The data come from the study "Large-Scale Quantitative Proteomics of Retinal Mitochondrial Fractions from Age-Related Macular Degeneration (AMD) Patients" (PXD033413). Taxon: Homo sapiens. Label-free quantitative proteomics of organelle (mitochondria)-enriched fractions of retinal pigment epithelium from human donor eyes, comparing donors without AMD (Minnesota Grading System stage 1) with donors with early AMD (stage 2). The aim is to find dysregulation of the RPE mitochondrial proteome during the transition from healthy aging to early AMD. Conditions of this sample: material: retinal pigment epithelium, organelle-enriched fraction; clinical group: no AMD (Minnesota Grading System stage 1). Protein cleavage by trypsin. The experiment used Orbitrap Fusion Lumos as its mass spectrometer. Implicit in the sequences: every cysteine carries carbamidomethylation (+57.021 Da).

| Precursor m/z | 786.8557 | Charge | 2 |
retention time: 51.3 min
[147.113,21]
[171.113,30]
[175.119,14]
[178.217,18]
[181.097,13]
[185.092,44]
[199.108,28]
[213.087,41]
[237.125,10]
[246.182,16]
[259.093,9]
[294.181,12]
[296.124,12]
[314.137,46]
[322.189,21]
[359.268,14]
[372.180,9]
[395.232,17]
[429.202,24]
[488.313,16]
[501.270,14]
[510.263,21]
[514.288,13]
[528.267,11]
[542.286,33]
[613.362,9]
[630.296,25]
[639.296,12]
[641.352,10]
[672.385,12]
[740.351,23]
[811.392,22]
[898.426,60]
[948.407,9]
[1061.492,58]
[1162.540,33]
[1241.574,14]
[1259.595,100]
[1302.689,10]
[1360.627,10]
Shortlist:
#1 DPTPTYSATEDTFK	very strong
Modified residues: none
Formula: C69H101N15O27
Calculated monoisotopic mass: 1571.6991 Da
Mass error: -1.5 ppm
Matched intensity: 70%
Bond coverage: 12 of 13
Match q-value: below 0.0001
From protein: Low-density lipoprotein receptor-related protein 2 (LRP2, P98164)
Precursor neutral mass: 1571.697 Da
Annotated peaks:
[147.113,21] = y1
[171.113,30] = internal PT-CO
[175.119,14] = ?
[178.217,18] = ?
[181.097,13] = internal PT-H2O
[185.092,44] = a2
[199.108,28] = internal PT
[213.087,41] = b2
[237.125,10] = ?
[246.182,16] = ?
[259.093,9] = ?
[294.181,12] = y2
[296.124,12] = b3-H2O
[314.137,46] = b3
[322.189,21] = ?
[359.268,14] = ?
[372.180,9] = ?
[395.232,17] = y3
[429.202,24] = ?
[488.313,16] = ?
[501.270,14] = ?
[510.263,21] = y4
[514.288,13] = ?
[528.267,11] = ?
[542.286,33] = ?
[613.362,9] = ?
[630.296,25] = y11 2+
[639.296,12] = y5
[641.352,10] = ?
[672.385,12] = ?
[740.351,23] = y6
[811.392,22] = y7
[898.426,60] = y8
[948.407,9] = ?
[1061.492,58] = y9
[1162.540,33] = y10
[1241.574,14] = y11-H2O
[1259.595,100] = y11
[1302.689,10] = ?
[1360.627,10] = y12